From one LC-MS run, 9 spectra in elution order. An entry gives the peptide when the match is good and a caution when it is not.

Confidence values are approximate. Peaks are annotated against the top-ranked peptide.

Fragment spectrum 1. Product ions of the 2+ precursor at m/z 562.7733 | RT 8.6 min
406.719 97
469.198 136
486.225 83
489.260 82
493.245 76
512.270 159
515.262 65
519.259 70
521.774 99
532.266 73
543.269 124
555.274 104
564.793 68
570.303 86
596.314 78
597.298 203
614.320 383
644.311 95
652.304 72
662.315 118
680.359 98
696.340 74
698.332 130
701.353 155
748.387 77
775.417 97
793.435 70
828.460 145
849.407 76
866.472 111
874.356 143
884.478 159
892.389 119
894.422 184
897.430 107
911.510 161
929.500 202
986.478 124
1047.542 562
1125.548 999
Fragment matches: no ion series assigned
Top hit: no confident match

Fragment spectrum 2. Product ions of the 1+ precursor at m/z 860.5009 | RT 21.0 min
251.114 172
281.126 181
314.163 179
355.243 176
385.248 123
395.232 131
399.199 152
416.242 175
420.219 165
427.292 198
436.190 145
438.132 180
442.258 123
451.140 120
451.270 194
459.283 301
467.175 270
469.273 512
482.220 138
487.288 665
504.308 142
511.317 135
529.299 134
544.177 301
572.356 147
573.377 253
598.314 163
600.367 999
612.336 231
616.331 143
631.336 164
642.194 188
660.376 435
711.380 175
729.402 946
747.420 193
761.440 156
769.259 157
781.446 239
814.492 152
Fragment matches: 573.377 [y5] | 660.376 [y6] | 761.440 [y7] | 416.242 [b4] | 487.288 [b5] | 600.367 [b6] | 729.402 [b7] | 469.273 [b5-H2O] | 711.380 [b7-H2O] | 459.283 [a5] | 314.163 [ALE internal] | 442.258 [KALE internal]
Top hit: VTSKALEL
How sure: fairly confident, 95%
Modifications: none
Monoisotopic mass: 859.5015 Da
Intensity explained: 50%
Bond coverage: 7 of 7

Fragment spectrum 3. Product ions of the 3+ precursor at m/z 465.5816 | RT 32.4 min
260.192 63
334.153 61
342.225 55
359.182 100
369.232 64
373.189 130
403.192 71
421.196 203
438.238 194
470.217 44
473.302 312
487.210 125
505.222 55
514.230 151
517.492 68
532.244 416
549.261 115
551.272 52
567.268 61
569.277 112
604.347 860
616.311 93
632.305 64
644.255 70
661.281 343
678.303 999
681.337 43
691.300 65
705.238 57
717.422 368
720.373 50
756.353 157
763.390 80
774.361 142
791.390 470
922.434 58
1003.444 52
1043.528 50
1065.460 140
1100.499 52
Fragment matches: 260.192 [y2] | 473.302 [y4] | 604.347 [y5] | 717.422 [y6] | 569.277 [y9^2] | 421.196 [b3] | 549.261 [b4] | 678.303 [b5] | 791.390 [b6] | 922.434 [b7] | 632.305 [b10^2] | 342.225 [y3-NH3] | 403.192 [b3-H2O] | 532.244 [b4-NH3] | 661.281 [b5-NH3] | 774.361 [b6-NH3] | 763.390 [a6]
Top hit: KEYQELMNVKL
How sure: confident, 99%
Modifications: none
Monoisotopic mass: 1393.7275 Da
Intensity explained: 71%
Bond coverage: 8 of 10

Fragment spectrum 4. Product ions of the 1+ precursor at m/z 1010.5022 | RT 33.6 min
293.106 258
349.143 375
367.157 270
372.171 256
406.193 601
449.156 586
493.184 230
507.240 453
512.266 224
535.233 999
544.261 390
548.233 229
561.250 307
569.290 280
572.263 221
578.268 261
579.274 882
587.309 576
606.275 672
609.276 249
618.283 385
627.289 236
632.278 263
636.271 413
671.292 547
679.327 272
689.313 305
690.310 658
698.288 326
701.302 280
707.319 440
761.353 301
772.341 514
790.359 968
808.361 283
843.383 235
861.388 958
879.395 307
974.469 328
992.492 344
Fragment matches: 293.106 [b2] | 406.193 [b3] | 535.233 [b4] | 606.275 [b5] | 707.319 [b6] | 808.361 [b7] | 879.395 [b8] | 587.309 [y6-H2O] | 689.313 [b6-H2O] | 790.359 [b7-H2O] | 861.388 [b8-H2O] | 507.240 [a4] | 578.268 [a5] | 679.327 [a6] | 992.492 [prec-H2O] | 372.171 [ELE internal]
Top hit: YELEATTAL
How sure: fairly confident, 95%
Modifications: none
Monoisotopic mass: 1009.4968 Da
Intensity explained: 48%
Bond coverage: 7 of 8

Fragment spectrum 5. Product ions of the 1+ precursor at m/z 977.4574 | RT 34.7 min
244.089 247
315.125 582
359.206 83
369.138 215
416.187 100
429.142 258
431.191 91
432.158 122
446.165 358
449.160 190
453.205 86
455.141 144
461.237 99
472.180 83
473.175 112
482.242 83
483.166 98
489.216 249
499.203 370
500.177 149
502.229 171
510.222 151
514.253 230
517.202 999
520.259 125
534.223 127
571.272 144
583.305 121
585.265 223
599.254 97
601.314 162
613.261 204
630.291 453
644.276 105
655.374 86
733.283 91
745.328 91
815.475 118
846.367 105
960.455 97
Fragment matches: 244.089 [b2] | 315.125 [b3] | 446.165 [b4] | 517.202 [b5] | 630.291 [b6] | 745.328 [b7] | 846.367 [b8] | 429.142 [b4-NH3] | 499.203 [b5-H2O] | 500.177 [b5-NH3] | 613.261 [b6-NH3] | 431.191 [MAID internal]
Top hit: NEAMAIDTL
How sure: confident, 98%
Modifications: none
Monoisotopic mass: 976.4535 Da
Intensity explained: 51%
Bond coverage: 7 of 8

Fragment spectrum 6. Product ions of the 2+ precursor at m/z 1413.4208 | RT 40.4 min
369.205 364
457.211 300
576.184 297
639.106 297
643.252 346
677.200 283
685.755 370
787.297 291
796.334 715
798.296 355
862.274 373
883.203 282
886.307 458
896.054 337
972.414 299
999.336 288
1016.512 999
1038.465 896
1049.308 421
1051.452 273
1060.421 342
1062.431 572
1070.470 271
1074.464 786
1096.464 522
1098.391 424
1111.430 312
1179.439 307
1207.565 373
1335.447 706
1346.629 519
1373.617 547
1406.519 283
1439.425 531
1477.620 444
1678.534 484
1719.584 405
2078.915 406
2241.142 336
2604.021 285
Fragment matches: no ion series assigned
Top hit: no confident match

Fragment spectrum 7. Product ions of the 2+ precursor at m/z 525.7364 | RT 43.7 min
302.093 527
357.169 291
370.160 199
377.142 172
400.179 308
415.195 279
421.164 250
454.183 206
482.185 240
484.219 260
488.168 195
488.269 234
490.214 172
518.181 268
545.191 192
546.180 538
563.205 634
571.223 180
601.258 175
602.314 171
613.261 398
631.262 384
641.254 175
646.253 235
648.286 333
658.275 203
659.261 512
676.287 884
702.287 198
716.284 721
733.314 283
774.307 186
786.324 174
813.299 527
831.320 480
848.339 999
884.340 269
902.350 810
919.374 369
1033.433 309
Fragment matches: 488.269 [y5] | 602.314 [y6] | 302.093 [b3] | 563.205 [b5] | 676.287 [b6] | 733.314 [b7] | 848.339 [b8] | 919.374 [b9] | 357.169 [y4-H2O] | 545.191 [b5-H2O] | 546.180 [b5-NH3] | 658.275 [b6-H2O] | 659.261 [b6-NH3] | 716.284 [b7-NH3] | 831.320 [b8-NH3] | 902.350 [b9-NH3] | 648.286 [a6] | 377.142 [DFN internal] | 400.179 [NLGD internal]
Top hit: GEDFNLGDAL
How sure: confident, 99%
Modifications: none
Monoisotopic mass: 1049.4666 Da
Intensity explained: 62%
Bond coverage: 7 of 9

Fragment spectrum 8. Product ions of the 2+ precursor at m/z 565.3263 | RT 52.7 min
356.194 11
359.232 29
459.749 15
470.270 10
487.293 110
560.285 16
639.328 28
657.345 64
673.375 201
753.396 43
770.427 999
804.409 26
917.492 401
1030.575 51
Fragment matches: 359.232 [y3] | 487.293 [y4] | 673.375 [y5] | 770.427 [y6] | 917.492 [y7] | 1030.575 [y8] | 470.270 [y4-NH3] | 753.396 [b6-H2O] | 639.328 [PWQAR internal]
Top hit: VLFPWQARL
How sure: confident, 99%
Modifications: none
Monoisotopic mass: 1128.6444 Da
Intensity explained: 93%
Bond coverage: 6 of 8

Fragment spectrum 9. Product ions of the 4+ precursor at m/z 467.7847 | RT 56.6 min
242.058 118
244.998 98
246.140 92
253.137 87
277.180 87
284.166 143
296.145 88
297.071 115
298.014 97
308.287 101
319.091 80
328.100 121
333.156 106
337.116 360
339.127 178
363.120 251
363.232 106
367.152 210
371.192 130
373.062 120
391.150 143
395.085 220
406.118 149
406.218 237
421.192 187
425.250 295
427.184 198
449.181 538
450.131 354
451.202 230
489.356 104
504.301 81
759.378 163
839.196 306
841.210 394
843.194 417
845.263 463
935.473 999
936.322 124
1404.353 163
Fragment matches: no ion series assigned
Top hit: no peptide assigned

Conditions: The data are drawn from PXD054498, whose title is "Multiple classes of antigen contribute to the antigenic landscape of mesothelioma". The sample comes from Homo sapiens. Sample details: material: pleural effusion cells; clinical group: epithelioid malignant pleural mesothelioma; extract: HLA class I peptides (W6/32 immunoprecipitation). The peptides were not produced by a protease digestion step. Tandem mass spectra were obtained on Bruker Daltonics timsTOF series.